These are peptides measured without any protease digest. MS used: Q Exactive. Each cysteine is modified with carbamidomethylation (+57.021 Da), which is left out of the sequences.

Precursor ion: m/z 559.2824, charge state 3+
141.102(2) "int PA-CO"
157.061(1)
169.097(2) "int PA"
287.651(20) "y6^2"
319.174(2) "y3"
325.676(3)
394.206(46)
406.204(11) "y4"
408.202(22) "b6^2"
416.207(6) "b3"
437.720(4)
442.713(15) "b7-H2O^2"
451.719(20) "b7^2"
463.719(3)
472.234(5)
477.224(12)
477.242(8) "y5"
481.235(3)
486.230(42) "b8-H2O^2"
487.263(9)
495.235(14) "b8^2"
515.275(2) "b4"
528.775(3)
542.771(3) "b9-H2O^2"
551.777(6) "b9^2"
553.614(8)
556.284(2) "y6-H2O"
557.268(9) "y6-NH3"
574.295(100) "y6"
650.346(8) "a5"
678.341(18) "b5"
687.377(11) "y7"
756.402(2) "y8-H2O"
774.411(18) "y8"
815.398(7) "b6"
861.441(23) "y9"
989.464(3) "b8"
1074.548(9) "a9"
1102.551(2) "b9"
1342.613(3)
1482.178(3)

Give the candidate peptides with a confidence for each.
VCRVYHSSLPASGRS (very strong, 99%)